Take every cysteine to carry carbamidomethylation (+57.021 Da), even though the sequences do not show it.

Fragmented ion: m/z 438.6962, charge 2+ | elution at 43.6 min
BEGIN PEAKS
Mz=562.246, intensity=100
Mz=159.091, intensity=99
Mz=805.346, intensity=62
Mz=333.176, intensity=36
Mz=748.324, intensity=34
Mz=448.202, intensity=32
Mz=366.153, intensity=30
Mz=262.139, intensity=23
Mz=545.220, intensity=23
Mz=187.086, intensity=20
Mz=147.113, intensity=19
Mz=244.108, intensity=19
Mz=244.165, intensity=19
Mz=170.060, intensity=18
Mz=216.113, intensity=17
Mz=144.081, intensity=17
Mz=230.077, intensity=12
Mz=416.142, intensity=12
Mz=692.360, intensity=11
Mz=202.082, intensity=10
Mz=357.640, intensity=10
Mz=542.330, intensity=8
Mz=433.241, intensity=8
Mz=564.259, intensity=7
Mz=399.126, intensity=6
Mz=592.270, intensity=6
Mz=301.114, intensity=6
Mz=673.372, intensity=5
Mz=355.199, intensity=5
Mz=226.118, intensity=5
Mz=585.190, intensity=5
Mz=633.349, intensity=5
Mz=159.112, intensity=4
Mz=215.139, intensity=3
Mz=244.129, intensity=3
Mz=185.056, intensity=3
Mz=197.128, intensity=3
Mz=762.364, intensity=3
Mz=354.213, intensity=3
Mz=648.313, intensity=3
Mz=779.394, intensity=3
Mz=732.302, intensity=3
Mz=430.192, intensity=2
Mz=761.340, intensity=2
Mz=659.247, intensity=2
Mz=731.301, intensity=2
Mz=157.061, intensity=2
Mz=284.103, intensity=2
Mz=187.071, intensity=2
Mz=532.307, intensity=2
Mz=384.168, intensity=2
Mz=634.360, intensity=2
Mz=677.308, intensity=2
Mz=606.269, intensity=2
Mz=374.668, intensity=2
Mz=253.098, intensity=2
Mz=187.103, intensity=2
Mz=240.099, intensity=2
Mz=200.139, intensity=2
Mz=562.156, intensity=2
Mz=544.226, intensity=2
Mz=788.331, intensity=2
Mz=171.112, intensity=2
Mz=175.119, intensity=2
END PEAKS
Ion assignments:
147.113  y1
159.091  imm. W
187.071  int. DA
202.082  int. ND-CO
216.113  int. GW-CO
230.077  int. ND
244.108  int. GW
244.129  y2-H2O
262.139  y2
301.114  int. NDA
333.176  y3
366.153  y6-NH3++
374.668  y6++
416.142  int. NDAD
430.192  y4-H2O
448.202  y4
545.220  y5-NH3
562.246  y5
731.301  y6-NH3
748.324  y6
805.346  y7
Top hit: AGWNDADK 99%
Modified residues: none; Elemental formula: C37H53N11O14; Mass error: +0.6 ppm; Bonds covered: 7 of 7; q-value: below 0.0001; From protein: ABC-type Dipeptide transport protein, periplasmic (dppA, Q6MQU9); Measured neutral mass: 875.378 Da

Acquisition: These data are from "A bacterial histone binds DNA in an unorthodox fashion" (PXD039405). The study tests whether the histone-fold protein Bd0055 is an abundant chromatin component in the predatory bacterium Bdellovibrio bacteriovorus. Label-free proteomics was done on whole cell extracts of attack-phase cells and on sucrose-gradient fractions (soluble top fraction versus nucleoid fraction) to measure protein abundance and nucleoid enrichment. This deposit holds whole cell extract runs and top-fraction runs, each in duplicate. Conditions of this sample: organism: Bdellovibrio bacteriovorus; material: cells; extract: whole cell extract; method: Q Exactive, HCD, 120 min gradient. Protein digestion was performed with trypsin. Peptide fragmentation: HCD.